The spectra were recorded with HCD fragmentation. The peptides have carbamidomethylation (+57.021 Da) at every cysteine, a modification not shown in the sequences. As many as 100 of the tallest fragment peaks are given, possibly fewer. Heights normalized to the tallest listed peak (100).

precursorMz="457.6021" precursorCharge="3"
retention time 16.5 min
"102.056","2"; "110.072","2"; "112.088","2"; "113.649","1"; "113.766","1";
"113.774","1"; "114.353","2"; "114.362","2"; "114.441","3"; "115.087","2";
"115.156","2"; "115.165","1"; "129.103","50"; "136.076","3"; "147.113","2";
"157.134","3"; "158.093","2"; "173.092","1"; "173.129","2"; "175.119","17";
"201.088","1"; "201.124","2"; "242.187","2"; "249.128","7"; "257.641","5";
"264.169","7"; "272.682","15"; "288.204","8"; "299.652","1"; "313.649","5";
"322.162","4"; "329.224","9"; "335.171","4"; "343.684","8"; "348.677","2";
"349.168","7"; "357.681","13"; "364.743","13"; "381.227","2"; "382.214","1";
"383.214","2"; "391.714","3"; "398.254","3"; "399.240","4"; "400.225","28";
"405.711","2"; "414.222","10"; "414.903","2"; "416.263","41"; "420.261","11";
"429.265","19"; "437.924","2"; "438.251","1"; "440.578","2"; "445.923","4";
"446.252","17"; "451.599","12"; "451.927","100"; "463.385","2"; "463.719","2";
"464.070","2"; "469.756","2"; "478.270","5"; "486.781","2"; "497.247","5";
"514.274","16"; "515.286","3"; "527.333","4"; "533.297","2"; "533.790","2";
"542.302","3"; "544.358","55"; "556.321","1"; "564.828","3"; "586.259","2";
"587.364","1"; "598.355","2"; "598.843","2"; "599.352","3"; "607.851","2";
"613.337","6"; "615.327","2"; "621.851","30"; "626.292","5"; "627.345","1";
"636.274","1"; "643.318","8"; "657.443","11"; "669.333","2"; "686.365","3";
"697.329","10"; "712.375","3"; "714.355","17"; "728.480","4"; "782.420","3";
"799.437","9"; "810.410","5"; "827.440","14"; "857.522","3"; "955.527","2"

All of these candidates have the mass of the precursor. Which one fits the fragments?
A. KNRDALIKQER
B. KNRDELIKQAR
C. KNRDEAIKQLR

KNRDEAIKQLR, listed as C.

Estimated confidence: confident, 99%
Fragment matches: [(102.056, "imm. E"), (112.088, "imm. R-NH3"), (158.093, "y1-NH3"), (173.092, "int(EA-CO)"), (175.119, "y1"), (201.088, "int(EA)"), (242.187, "int(IK)"), (249.128, "b4-NH3^2"), (257.641, "b4^2"), (264.169, "y4-NH3^2"), (272.682, "y4^2"), (288.204, "y2"), (313.649, "b5-NH3^2"), (322.162, "b5^2"), (329.224, "y5^2"), (348.677, "b6-H2O^2"), (349.168, "b6-NH3^2"), (357.681, "b6^2"), (364.743, "y6^2"), (398.254, "y3-H2O"), (405.711, "b7-NH3^2"), (414.222, "b7^2"), (414.903, "y10^3"), (416.263, "y3"), (420.261, "y7-H2O^2"), (429.265, "y7^2"), (451.599, "precursor-H2O^3"), (451.927, "precursor-NH3^3"), (469.756, "b8-NH3^2"), (478.270, "b8^2"), (486.781, "y8^2"), (497.247, "b4-NH3"), (514.274, "b4"), (527.333, "y4-NH3"), (533.297, "b9-H2O^2"), (533.790, "b9-NH3^2"), (542.302, "b9^2"), (544.358, "y4"), (556.321, "y9-NH3^2"), (564.828, "y9^2"), (598.843, "b10^2"), (613.337, "y10-NH3^2"), (621.851, "y10^2"), (626.292, "b5-NH3"), (643.318, "b5"), (657.443, "y5"), (697.329, "b6-NH3"), (714.355, "b6"), (728.480, "y6"), (810.410, "b7-NH3"), (827.440, "b7"), (857.522, "y7"), (955.527, "b8")]